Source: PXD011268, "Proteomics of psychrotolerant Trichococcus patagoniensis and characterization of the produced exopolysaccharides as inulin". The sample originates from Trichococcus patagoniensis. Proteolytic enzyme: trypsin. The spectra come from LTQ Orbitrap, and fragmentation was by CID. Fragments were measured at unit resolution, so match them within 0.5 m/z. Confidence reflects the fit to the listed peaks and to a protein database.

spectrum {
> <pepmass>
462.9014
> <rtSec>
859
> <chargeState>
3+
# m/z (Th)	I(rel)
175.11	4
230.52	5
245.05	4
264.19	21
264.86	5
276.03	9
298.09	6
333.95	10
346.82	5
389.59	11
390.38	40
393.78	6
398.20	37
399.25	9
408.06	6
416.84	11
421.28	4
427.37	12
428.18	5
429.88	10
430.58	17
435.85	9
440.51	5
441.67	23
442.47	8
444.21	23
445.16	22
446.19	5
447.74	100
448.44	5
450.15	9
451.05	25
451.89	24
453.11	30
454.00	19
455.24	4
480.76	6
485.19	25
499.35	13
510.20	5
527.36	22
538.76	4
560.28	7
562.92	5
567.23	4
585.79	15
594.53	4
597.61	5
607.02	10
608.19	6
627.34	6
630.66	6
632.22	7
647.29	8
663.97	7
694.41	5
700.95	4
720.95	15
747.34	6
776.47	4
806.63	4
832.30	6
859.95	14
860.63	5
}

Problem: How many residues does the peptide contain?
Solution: It contains 11 residues.

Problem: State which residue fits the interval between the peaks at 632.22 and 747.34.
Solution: Difference 115.12, in line with serine (S) with formylation (residue mass 115.03).

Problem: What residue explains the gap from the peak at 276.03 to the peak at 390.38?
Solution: The spacing of 114.35 matches asparagine (N), whose residue mass is 114.04.

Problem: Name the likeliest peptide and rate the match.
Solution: AQREFS[Formyl]LHNTR (highly likely)

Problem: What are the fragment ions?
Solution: y(1) +R at 175.11, y(2) +T at 276.03, y(3) +N at 390.38, y(4) +H at 527.36, y(4)++ at 264.19, b(4) at 485.19, b(5) +F at 632.22, b(6) +S[Formyl] at 747.34, b(7)++ +L at 430.58, b(8)++ +H at 499.35, b(10)++ +NT at 607.02, y(4)-NH3 at 510.20